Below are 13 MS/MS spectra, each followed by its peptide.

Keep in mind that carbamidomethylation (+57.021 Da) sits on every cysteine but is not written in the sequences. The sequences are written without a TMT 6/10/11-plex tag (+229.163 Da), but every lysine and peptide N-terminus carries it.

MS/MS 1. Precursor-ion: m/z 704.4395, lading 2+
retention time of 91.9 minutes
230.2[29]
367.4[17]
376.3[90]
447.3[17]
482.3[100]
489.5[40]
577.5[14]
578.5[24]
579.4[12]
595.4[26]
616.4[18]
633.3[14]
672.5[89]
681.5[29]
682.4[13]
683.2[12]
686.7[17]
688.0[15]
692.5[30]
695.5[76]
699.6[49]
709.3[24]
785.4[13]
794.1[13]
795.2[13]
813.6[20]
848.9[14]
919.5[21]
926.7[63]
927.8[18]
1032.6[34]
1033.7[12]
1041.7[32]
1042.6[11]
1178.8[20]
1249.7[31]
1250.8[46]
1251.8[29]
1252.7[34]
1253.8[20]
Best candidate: HDLNPLIK
Reliability: secure
Chemical formula: C59[13C]8H112N14[15N]2O16; Theoretical neutral mass: 1406.8651 Da; Explained intensity: 58%; Source protein: Cation-independent mannose-6-phosphate receptor (IGF2R, P11717)
Peak assignments: {"376.3": "y1", "489.5": "y2", "699.6": "y4", "813.6": "y5", "926.7": "y6", "1041.7": "y7", "367.4": "b1", "482.3": "b2", "595.4": "b3", "709.3": "b4", "919.5": "b6", "1032.6": "b7", "692.5": "b4-NH3", "681.5": "y4-H2O or a4", "695.5": "parent-H2O 2+", "927.8": "y6 isotope", "1033.7": "b7 isotope", "1042.6": "y7 isotope"}

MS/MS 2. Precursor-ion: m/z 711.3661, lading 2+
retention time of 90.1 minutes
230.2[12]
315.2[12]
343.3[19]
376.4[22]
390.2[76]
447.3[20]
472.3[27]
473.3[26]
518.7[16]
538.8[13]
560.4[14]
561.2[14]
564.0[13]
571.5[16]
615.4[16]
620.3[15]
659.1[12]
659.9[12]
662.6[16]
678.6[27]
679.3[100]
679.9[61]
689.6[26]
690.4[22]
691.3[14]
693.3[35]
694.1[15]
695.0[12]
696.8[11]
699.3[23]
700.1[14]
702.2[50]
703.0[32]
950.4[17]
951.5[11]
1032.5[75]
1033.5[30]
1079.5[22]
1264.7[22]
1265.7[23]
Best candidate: IEVMNTDGTGR
Reliability: secure
Chemical formula: C55[13C]4H101N16[15N]O21S; Theoretical neutral mass: 1420.7183 Da; Explained intensity: 35%; Source protein: Low-density lipoprotein receptor-related protein 6 (LRP6, O75581)
Peak assignments: {"390.2": "y4", "950.4": "y9", "1079.5": "y10", "343.3": "b1", "472.3": "b2", "571.5": "b3", "1032.5": "b7", "315.2": "a1 or y3-H2O", "702.2": "parent-H2O 2+", "951.5": "y9 isotope", "1033.5": "b7 isotope"}

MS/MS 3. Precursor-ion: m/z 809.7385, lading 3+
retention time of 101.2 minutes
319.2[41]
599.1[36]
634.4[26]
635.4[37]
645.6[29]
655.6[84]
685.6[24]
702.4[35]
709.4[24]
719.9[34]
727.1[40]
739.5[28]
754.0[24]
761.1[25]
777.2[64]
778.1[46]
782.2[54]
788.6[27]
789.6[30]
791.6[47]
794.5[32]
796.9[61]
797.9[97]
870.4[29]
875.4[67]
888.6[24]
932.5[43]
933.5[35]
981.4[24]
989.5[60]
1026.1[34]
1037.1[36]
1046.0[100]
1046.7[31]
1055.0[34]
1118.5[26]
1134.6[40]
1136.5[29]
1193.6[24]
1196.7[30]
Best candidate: EYIAQM(ox)SQLEGGPGSTTISGR
Reliability: secure
Chemical formula: C99[13C]4H168N27[15N]O37S; Theoretical neutral mass: 2426.1950 Da; Explained intensity: 41%; Source protein: Kinase D-interacting substrate of 220 kDa (KIDINS220, Q9ULH0)
Peak assignments: {"319.2": "y3", "634.4": "y6", "875.4": "y9", "932.5": "y10", "989.5": "y11", "1118.5": "y12", "797.9": "y16 2+", "635.4": "b3", "981.4": "b6", "1196.7": "b8", "719.9": "b10 2+", "777.2": "b12 2+", "1055.0": "b18 2+", "788.6": "y16-H2O 2+", "739.5": "b11-H2O 2+", "888.6": "b15-H2O 2+ or y18-NH3 2+"}

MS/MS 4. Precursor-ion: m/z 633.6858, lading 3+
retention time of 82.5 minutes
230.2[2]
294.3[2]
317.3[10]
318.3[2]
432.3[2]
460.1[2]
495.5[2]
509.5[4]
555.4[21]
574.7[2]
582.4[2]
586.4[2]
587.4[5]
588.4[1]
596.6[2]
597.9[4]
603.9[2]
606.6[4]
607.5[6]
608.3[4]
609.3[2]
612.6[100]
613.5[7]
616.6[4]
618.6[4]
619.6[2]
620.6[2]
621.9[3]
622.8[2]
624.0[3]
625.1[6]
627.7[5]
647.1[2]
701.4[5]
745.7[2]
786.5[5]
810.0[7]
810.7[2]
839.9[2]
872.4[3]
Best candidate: KPFSVSSTPTM(ox)SR
Reliability: probable
Chemical formula: C77[13C]8H141N19[15N]2O25S; Theoretical neutral mass: 1898.0337 Da; Explained intensity: 8%; Source protein: TATA element modulatory factor (TMF1, P82094)
Peak assignments: {"607.5": "y5", "587.4": "b1", "294.3": "b1 2+", "509.5": "b5 2+", "596.6": "b7 2+", "588.4": "b1 isotope"}

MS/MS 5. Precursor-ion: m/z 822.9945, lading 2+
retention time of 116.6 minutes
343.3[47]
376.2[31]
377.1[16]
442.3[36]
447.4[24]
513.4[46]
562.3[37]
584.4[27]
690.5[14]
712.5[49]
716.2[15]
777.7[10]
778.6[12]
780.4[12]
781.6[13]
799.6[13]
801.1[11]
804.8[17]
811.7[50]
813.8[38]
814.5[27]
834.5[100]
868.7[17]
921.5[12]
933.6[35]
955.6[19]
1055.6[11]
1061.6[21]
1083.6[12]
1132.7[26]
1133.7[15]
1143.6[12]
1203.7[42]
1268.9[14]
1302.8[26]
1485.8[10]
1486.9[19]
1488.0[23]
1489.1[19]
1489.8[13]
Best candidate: LVAAQVGSQWK
Reliability: secure
Chemical formula: C70[13C]8H127N17[15N]2O19; Theoretical neutral mass: 1643.9765 Da; Explained intensity: 70%; Source protein: Tumor necrosis factor receptor superfamily member 21 (TNFRSF21, O75509)
Peak assignments: {"376.2": "y1", "562.3": "y2", "690.5": "y3", "777.7": "y4", "834.5": "y5", "933.6": "y6", "1061.6": "y7", "1132.7": "y8", "1203.7": "y9", "1302.8": "y10", "343.3": "b1", "442.3": "b2", "513.4": "b3", "584.4": "b4", "712.5": "b5", "811.7": "b6", "868.7": "b7", "955.6": "b8", "1083.6": "b9", "813.8": "parent-H2O 2+", "1133.7": "y8 isotope"}

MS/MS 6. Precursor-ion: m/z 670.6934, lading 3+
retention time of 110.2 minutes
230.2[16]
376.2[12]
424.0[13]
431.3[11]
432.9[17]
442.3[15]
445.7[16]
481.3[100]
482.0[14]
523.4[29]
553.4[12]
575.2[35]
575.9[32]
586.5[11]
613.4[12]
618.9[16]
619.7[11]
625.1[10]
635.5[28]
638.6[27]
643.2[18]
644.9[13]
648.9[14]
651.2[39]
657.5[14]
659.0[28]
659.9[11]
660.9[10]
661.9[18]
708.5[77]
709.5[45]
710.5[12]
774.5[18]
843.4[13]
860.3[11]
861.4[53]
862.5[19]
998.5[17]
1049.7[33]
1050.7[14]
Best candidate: DANIMSPGSSLPSLHVR
Reliability: probable
Chemical formula: C83[13C]4H145N24[15N]O27S; Theoretical neutral mass: 2009.0567 Da; Explained intensity: 33%; Source protein: Adenomatous polyposis coli protein (APC, P25054)
Peak assignments: {"708.5": "y6", "575.2": "y11 2+", "618.9": "y12 2+", "774.5": "b5", "861.4": "b6", "843.4": "b6-H2O", "586.5": "b10-H2O 2+", "643.2": "b4 or b11-H2O 2+", "709.5": "y6 isotope", "862.5": "b6 isotope"}

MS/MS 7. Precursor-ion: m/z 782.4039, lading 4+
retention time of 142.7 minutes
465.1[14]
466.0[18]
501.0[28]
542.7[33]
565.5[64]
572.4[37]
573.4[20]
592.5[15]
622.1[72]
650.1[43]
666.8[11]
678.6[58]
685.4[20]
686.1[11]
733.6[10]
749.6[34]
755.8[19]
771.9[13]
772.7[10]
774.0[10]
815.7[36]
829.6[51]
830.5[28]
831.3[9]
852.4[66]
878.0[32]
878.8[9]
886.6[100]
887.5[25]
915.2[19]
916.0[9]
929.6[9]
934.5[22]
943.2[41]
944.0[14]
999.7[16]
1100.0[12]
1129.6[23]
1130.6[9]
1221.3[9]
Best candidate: LAVEGMVAELINCQADVNAVDDHGK
Reliability: probable
Chemical formula: C127[13C]8H222N34[15N]2O44S2; Theoretical neutral mass: 3125.5891 Da; Explained intensity: 58%; Source protein: Neurogenic locus notch homolog protein 2 (NOTCH2, Q04721)
Peak assignments: {"685.4": "y4", "542.7": "y8 2+", "592.5": "y9 2+", "650.1": "y10 2+", "749.6": "y12 2+", "829.6": "y13 2+", "886.6": "y14 2+", "943.2": "y15 2+", "999.7": "y16 2+", "666.8": "y16 3+", "1100.0": "y18 2+", "733.6": "y18 3+", "929.6": "b7", "501.0": "b8 2+", "1129.6": "b9", "565.5": "b9 2+", "678.6": "b11 2+", "815.7": "b13 2+", "915.2": "b15 2+", "1130.6": "b9 isotope"}

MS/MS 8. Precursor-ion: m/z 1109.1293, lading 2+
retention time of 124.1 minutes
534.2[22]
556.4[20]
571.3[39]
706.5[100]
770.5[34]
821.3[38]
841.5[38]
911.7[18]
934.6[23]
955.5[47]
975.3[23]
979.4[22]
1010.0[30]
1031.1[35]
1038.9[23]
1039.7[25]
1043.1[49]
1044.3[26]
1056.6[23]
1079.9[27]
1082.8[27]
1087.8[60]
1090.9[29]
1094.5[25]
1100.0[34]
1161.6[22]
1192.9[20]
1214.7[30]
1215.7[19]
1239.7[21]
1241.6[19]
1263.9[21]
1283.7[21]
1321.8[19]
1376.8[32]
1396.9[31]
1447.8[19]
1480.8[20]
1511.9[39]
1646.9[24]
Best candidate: VLEAQANTGGIIDTATGK
Reliability: secure
Chemical formula: C90[13C]8H167N23[15N]2O32; Theoretical neutral mass: 2216.2418 Da; Explained intensity: 51%; Source protein: Microtubule-actin cross-linking factor 1, isoforms 1/2/3/4/5 (MACF1, Q9UPN3)
Peak assignments: {"534.2": "y3", "706.5": "y5", "821.3": "y6", "934.6": "y7", "1161.6": "y10", "1376.8": "y12", "1447.8": "y13", "1646.9": "y15", "571.3": "b3", "770.5": "b5", "841.5": "b6", "955.5": "b7", "1056.6": "b8", "1283.7": "b11", "1396.9": "b12", "1511.9": "b13", "1039.7": "b8-NH3", "1100.0": "parent-H2O 2+"}

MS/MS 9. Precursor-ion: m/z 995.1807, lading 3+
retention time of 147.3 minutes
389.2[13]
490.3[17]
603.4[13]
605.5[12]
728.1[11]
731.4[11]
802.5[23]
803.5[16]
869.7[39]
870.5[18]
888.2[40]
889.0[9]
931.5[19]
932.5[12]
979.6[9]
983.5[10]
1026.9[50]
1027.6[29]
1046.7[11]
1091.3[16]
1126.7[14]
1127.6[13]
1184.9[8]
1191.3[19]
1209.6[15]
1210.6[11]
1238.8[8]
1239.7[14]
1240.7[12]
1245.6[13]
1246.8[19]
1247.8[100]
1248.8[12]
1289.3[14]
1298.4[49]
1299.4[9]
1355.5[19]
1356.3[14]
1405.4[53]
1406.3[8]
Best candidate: FLLEISNPDTISNTPGFDGYIDLGR
Reliability: probable
Chemical formula: C132[13C]4H208N31[15N]O43; Theoretical neutral mass: 2982.5178 Da; Explained intensity: 45%; Source protein: Ras GTPase-activating protein nGAP (RASAL2, Q9UJF2)
Peak assignments: {"1209.6": "y11", "605.5": "y11 2+", "1026.9": "y19 2+", "1126.7": "y21 2+", "1191.3": "y22 2+", "1247.8": "y23 2+", "490.3": "b2", "603.4": "b3", "1046.7": "b7", "888.2": "b14 2+", "1405.4": "b24 2+", "1238.8": "y23-H2O 2+", "1210.6": "y11 isotope"}

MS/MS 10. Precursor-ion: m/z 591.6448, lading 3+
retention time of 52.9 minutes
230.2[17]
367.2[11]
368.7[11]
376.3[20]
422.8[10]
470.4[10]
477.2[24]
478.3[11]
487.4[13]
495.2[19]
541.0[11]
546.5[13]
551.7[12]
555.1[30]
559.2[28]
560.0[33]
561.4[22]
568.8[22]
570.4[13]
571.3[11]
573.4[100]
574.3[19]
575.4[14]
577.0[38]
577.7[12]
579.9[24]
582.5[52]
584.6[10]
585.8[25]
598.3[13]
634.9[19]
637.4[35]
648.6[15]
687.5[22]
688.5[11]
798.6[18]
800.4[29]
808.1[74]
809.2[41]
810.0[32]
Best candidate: RTQPCTYCTK
Reliability: secure
Chemical formula: C69[13C]8H127N19[15N]2O22S2; Theoretical neutral mass: 1771.9115 Da; Explained intensity: 25%; Source protein: TNF receptor-associated factor 4 (TRAF4, Q9BUZ4)
Peak assignments: {"376.3": "y1", "477.2": "y2", "637.4": "y3", "800.4": "y4", "579.9": "y7 2+", "568.8": "b7 2+", "598.3": "b3-NH3", "560.0": "b7-H2O 2+", "487.4": "b2 or b6 2+", "585.8": "parent-H2O 3+"}

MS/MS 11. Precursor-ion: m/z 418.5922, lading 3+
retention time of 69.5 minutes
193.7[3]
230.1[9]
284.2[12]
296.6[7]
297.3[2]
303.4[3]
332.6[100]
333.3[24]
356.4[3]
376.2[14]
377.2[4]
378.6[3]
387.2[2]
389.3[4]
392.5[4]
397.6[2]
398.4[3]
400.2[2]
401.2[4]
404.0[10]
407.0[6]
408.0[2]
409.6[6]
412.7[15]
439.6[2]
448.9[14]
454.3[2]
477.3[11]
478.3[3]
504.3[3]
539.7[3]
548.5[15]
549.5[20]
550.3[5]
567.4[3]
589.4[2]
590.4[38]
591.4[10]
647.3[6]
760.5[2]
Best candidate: QPPPQTK
Reliability: probable
Chemical formula: C51[13C]8H98N12[15N]2O15; Theoretical neutral mass: 1252.7545 Da; Explained intensity: 17%; Source protein: Hydroperoxide isomerase ALOXE3 (ALOXE3, Q9BYJ1)
Peak assignments: {"376.2": "y1", "477.3": "y2", "400.2": "y5 2+", "448.9": "y6 2+", "389.3": "b5 2+", "412.7": "parent-H2O 3+", "377.2": "y1 isotope", "478.3": "y2 isotope"}

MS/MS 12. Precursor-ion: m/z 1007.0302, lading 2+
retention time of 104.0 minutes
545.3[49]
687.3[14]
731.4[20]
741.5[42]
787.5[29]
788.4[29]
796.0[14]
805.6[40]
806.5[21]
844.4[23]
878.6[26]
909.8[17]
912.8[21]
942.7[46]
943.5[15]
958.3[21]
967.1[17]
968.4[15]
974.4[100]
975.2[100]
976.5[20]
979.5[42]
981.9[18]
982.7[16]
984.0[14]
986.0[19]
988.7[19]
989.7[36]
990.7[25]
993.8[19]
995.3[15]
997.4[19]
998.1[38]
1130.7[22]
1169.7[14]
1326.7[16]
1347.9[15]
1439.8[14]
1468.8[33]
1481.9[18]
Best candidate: LSDGEINAQESTYK
Reliability: probable
Chemical formula: C81[13C]8H143N19[15N]2O31; Theoretical neutral mass: 2012.0468 Da; Explained intensity: 18%; Source protein: Glutamine and serine-rich protein 1 (QSER1, Q2KHR3)
Peak assignments: {"1169.7": "y8", "1468.8": "y11", "545.3": "b3", "731.4": "b5", "844.4": "b6", "958.3": "b7", "998.1": "parent-H2O 2+"}

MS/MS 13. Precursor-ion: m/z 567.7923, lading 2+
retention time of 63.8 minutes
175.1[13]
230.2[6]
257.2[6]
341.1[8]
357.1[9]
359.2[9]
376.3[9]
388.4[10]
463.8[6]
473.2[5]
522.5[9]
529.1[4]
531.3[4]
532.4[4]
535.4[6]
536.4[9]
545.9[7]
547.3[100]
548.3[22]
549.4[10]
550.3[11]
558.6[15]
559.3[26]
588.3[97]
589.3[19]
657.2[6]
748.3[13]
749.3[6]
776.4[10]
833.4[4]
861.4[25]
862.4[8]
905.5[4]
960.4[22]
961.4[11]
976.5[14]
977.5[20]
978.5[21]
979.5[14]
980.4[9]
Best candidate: ENDCIVR
Reliability: secure
Chemical formula: C43[13C]4H80N13[15N]O16S; Theoretical neutral mass: 1133.5702 Da; Explained intensity: 63%; Source protein: Partitioning defective 3 homolog (PARD3, Q8TEW0)
Peak assignments: {"175.1": "y1", "547.3": "y4", "776.4": "y6", "359.2": "b1", "473.2": "b2", "588.3": "b3", "748.3": "b4", "861.4": "b5", "960.4": "b6", "257.2": "y2-NH3", "833.4": "a5", "558.6": "parent-H2O 2+", "548.3": "y4 isotope", "589.3": "b3 isotope", "749.3": "b4 isotope", "862.4": "b5 isotope", "961.4": "b6 isotope"}

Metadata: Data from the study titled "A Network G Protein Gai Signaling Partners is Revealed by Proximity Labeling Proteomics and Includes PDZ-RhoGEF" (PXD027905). Species sampled: Homo sapiens. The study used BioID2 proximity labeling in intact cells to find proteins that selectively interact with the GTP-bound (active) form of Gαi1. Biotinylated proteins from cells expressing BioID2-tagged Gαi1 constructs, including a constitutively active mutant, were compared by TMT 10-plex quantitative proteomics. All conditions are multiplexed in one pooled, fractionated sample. Protease for the digest: trypsin. Which instrument and fragmentation? Orbitrap Fusion and CID. Fragment masses are of low resolution, good to about 0.5 m/z.